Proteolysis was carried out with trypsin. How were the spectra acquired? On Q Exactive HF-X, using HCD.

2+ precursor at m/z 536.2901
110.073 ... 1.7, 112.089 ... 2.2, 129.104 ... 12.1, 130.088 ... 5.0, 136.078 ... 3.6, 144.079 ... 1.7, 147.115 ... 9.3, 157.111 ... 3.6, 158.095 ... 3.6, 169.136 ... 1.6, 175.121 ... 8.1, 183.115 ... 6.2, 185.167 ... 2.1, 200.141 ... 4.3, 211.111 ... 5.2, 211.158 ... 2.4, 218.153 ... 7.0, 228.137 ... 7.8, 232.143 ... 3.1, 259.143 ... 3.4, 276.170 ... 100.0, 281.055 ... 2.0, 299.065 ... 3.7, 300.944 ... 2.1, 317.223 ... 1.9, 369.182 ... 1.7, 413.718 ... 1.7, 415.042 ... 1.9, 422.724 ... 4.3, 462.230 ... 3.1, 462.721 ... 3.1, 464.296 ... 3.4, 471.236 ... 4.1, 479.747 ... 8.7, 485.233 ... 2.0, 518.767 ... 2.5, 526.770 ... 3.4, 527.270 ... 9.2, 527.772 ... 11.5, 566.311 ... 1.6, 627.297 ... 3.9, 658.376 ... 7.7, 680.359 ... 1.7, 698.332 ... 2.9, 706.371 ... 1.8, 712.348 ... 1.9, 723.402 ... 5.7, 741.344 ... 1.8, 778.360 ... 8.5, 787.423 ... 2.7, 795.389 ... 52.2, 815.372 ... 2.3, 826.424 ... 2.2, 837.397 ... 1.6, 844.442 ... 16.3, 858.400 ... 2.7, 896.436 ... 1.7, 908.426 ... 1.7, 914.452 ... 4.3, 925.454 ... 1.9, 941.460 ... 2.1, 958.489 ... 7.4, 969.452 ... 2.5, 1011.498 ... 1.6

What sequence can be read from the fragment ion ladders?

Neutral precursor mass: 1070.566 Da, from m/z 536.2901 at charge 2+.

For the y series, read from the C-terminus and start from water plus a proton (19.018):
y1 147.115: +128.097 = K
y2 218.153: +71.038 = A
y3 317.223: +99.070 = V
y4 464.296: +147.073 = F
y6 658.376: +194.080 = tentatively G + H, order unknown
y7 787.423: +129.047 = E
y8 844.442: +57.019 = G
y9 958.489: +114.047 = N
Mass difference, last y ion to MH+: 113.08 = L/I

These steps get as far as LNGE(194.080 Da)FVAK, leaving the gaps open. I and L are not distinguished.

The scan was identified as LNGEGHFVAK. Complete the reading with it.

194.080 = GH (calculated 194.080)
Whole peptide: calculated 1070.551 Da, measured 1070.566.

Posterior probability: 99%
Annotation: imm(H) = 110.07; y1-H2O = 129.10; y1-NH3 = 130.09; y1 = 147.12; a2 = 200.14; b2-NH3 = 211.11; y2 = 218.15; b2 = 228.14; y3 = 317.22; y8-H2O^2 = 413.72; y8^2 = 422.72; y4 = 464.30; y9-NH3^2 = 471.24; y9^2 = 479.75; precursor-NH3^2 = 527.77; y6 = 658.38; y7 = 787.42; b8-NH3 = 837.40; y8 = 844.44; y9-NH3 = 941.46; y9 = 958.49
Looks chimeric with: RVFYNDTR, charge 2, m/z 535.78; its peaks: y1 = 175.12; y2 = 276.17; b5 = 680.36; b6 = 795.39; b7 = 896.44; y7 = 914.45